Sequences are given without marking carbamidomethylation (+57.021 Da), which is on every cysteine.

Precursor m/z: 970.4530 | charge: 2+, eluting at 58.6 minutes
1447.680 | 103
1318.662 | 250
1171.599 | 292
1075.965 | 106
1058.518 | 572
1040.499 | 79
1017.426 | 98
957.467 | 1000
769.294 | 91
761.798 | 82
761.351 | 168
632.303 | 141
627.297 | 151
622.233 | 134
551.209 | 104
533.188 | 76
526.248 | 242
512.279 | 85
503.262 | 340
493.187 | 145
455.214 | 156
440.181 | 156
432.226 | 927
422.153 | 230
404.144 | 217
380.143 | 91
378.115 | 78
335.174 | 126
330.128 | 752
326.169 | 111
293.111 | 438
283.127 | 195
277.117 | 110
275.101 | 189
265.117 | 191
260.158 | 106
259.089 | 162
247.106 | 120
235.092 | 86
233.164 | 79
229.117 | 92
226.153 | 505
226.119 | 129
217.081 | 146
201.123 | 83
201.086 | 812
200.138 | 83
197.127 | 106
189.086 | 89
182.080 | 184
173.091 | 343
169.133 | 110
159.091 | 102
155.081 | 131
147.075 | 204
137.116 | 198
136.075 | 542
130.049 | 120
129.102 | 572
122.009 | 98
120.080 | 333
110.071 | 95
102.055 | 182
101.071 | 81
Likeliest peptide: AEEYEFLTPVEEAPKGM
Confidence: 99%
Modifications: none; Chemical formula: C87H130N18O30S; Monoisotopic mass: 1938.8921 Da; Precursor error: -0.3 ppm; Protein match: Rho GDP-dissociation inhibitor 1 (ARHGDIA, P52565); Measured neutral mass: 1938.891 Da; Residues the ladder does not order: A1-E2, P9-V10, K15-M17
Peaks accounted for: Imm-E = 102.055, Imm-F = 120.080, Imm-Y = 136.075, int(PV-CO) = 169.133, a2+ = 173.091, int(PV) = 197.127, b2+ = 201.086, int(VE-CO) = 201.123, int(PK) = 226.153, int(VE) = 229.117, int(EE) = 259.089, int(EY-CO) = 265.117, int(EY-H2O) = 275.101, int(EF) = 277.117, int(EY) = 293.111, int(PVE) = 326.169, b3+ = 330.128, y3+ = 335.174, int(EEY-H2O) = 404.144, int(EEY) = 422.153, y4+ = 432.226, int(YEF) = 440.181, int(PVEE) = 455.214, b4+ = 493.187, y5+ = 503.262, int(PVEEA) = 526.248, b5+ = 622.233, y6+ = 632.303, y7+ = 761.351, b6+ = 769.294, y9+ = 957.467, y10-H2O+ = 1040.499, y10+ = 1058.518, y11+ = 1171.599, y12+ = 1318.662

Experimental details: Sample source (organism): Homo sapiens. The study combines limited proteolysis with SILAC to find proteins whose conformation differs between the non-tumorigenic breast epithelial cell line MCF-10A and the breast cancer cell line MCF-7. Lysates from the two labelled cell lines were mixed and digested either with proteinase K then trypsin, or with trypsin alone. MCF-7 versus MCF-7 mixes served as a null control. MS/MS fragmentation: HCD.